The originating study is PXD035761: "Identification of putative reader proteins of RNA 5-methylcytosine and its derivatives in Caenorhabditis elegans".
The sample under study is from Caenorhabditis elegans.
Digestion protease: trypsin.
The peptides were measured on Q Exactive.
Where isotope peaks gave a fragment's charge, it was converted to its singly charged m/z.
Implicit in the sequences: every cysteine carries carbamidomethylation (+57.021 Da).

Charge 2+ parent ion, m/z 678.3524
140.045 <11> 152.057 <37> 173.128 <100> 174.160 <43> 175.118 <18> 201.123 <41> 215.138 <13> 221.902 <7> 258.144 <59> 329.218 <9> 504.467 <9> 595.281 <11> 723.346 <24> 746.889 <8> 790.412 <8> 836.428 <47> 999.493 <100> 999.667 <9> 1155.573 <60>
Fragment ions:
999.493 y8
173.128 a2
1155.573 y10
258.144 b3
836.428 y7
201.123 b2
723.346 y6
175.118 y1
595.281 y5
Sequence: SIGVYLQEAGYR (99%)
Modified residues: none
Elemental formula: C61H94N16O19
Intensity explained: 75%
Cleavages seen: 7 of 11
From protein: Putative extracellular sulfatase Sulf-1 homolog (sul-1, Q21376)
Residues: 117-128
Species: Caenorhabditis elegans
Measured neutral mass: 1354.690 Da